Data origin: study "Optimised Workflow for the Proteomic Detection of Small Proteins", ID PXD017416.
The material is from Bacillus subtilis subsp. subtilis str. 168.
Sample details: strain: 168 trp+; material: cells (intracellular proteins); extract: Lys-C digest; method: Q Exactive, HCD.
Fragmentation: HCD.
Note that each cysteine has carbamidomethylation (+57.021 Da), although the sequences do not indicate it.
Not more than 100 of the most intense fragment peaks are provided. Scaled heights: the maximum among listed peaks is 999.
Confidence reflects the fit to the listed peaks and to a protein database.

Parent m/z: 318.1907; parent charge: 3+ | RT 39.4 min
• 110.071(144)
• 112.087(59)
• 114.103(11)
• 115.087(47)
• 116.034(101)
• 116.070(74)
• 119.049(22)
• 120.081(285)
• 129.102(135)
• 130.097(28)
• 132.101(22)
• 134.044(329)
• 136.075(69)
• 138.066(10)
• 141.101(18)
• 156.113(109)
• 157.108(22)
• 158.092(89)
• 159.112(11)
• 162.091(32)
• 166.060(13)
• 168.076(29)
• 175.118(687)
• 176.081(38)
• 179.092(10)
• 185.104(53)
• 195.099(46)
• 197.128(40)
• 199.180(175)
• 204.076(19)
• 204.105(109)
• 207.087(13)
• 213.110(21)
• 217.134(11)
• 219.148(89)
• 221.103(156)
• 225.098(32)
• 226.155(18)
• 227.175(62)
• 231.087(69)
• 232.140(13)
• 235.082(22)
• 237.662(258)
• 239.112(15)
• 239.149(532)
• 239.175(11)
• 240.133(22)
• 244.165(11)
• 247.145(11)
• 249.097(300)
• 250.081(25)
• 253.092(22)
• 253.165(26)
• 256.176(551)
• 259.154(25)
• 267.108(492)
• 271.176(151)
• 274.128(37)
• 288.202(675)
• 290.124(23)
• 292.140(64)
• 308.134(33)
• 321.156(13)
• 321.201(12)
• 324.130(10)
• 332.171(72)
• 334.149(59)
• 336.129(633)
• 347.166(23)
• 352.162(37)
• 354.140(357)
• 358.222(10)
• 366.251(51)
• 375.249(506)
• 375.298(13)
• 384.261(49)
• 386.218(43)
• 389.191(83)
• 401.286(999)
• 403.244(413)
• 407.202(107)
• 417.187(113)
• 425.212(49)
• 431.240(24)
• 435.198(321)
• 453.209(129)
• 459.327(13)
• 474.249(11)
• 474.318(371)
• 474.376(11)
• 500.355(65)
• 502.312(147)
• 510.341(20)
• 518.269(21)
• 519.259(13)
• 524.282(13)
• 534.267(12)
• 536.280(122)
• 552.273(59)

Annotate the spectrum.
175.118 y1 +R, 288.202 y2 +I, 401.286 y3 +L, 500.355 y4 +V, 267.108 b2 +EH, 354.140 b3 +S, 453.209 b4 +V, 552.273 b5 +V, 157.108 y1-H2O, 158.092 y1-NH3, 271.176 y2-NH3, 384.261 y3-NH3, 249.097 b2-H2O, 336.129 b3-H2O, 435.198 b4-H2O, 534.267 b5-H2O, 239.112 a2, 425.212 a4, 524.282 a5, 199.180 LI-CO internal, 207.087 HS-H2O internal, 225.098 HS internal, 227.175 LI internal, 110.071 imm. H, 112.087 imm. R-NH3

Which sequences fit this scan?
EHSVVLIR (99%)

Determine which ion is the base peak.
For m/z 401.286, the assignment is y3: the last 3 residues (LIR), charge 1+.

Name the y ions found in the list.
y1, y2, y3 and y4.